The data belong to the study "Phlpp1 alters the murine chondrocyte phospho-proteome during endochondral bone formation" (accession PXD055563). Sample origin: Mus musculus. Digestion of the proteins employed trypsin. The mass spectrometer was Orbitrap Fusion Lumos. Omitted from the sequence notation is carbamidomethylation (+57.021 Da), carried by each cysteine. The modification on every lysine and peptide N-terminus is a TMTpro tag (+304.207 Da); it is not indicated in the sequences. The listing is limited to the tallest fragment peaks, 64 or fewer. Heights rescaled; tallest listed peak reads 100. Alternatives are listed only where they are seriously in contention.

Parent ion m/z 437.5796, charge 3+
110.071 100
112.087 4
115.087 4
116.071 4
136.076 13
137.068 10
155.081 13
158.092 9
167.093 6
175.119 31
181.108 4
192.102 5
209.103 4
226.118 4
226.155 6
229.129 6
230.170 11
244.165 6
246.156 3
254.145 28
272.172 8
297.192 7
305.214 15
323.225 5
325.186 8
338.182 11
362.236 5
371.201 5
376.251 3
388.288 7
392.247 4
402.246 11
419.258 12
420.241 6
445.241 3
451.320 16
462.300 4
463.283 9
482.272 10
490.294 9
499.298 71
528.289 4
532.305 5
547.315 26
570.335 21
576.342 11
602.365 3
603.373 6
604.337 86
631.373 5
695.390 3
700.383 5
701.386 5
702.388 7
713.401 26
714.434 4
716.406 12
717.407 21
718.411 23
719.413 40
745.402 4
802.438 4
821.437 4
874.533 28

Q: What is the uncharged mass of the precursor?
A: Taking the proton mass 1.00728 off the m/z and then multiplying by 3 gives 1309.717 Da.

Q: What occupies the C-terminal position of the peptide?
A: R = arginine.

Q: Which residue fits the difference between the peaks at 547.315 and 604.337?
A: Between the peaks lies a gap of 57.022, matching glycine (G), for which the residue mass is 57.021.

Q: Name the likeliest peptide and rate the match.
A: GGAGGHAPGVAR, probability 99%

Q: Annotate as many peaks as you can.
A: 110.07: immonium H; 112.09: immonium R-NH3; 155.08: int PG; 158.09: y1-NH3; 175.12: y1; 181.11: int HA-CO; 209.10: int HA; 226.12: int APG; 229.13: y2-NH3; 246.16: y2; 305.21: whole tag; 325.19: int APGV; 362.24: b1; 371.20: b6^2; 402.25: y4; 419.26: b2; 462.30: a3; 482.27: y5-NH3; 490.29: b3; 499.30: y5; 547.32: b4; 570.34: y6; 576.34: a5; 604.34: b5; 821.44: y9

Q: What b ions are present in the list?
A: b1, b2, b3, b4, b5 and b6.

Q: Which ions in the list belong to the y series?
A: y1, y2, y4, y5, y6 and y9.